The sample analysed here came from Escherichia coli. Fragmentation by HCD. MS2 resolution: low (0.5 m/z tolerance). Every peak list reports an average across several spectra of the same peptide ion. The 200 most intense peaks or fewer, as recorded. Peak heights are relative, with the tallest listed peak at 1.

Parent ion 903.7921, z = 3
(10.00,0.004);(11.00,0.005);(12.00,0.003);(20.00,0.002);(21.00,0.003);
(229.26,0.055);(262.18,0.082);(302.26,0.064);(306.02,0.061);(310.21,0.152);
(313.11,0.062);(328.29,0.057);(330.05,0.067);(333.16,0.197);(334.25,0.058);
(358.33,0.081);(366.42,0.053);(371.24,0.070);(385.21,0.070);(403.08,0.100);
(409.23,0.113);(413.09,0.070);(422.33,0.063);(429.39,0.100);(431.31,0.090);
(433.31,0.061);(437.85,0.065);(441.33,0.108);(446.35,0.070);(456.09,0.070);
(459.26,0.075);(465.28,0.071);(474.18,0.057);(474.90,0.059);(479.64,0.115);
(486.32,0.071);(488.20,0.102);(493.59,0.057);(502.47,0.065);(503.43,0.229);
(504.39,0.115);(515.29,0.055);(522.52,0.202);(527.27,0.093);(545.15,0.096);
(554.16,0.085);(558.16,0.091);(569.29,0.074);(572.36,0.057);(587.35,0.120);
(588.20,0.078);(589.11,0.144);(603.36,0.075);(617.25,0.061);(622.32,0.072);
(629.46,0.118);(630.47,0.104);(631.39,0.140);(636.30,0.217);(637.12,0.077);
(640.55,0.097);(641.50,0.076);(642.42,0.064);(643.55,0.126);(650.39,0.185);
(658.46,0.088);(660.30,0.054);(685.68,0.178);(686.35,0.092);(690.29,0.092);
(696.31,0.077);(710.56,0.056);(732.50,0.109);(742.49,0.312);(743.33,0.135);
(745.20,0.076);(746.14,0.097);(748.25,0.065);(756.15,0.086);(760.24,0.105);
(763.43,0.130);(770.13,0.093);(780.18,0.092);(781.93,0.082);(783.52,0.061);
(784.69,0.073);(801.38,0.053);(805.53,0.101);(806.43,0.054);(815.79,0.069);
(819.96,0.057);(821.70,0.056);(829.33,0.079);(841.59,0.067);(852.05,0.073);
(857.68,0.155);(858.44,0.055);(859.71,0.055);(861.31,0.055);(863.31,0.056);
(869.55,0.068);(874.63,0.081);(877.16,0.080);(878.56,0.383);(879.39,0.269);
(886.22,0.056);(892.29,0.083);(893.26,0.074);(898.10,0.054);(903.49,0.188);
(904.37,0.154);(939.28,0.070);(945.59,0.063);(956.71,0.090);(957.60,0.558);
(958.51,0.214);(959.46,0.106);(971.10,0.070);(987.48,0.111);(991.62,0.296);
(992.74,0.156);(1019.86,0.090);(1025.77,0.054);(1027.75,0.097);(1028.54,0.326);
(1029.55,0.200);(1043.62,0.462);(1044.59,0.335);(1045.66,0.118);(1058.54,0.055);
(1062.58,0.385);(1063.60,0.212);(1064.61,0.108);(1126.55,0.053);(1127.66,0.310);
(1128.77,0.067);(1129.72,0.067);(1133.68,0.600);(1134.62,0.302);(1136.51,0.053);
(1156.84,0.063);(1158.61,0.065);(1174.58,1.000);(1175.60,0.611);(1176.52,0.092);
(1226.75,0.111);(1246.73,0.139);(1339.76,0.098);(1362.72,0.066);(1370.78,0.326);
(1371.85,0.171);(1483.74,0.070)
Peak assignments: 262.18 y2 +DK, 333.16 y3 +A, 446.35 y4 +I, 503.43 y5 +G, 650.39 y6 +F, 763.43 y7 +L, 878.56 y8 +D, 991.62 y9 +I, 1062.58 y10 +A, 1133.68 y11 +A, 1246.73 y12 +L, 1126.55 y23(2+), 371.24 b4, 587.35 b6 +SE, 658.46 b7 +A, 805.53 b8 +F, 1362.72 b15, 486.32 y5-NH3, 569.29 b6-H2O, 987.48 b10-H2O, 1058.54 b11-H2O, 780.18 b17-H2O(2+) or y16-H2O(2+), 806.43 b8 M+1, 879.39 y8 M+1, 992.74 y9 M+1, 1063.60 y10 M+1, 1134.62 y11 M+1
Putative IDs:
1. AIADSEAFSIAGGGDTLAAIDLFGIADK, probability 0.99
Modifications: none
Bond coverage: 17 of 27
Species: Escherichia coli
Stretches of unproven order: A1-D4, S9-D15, D27-K28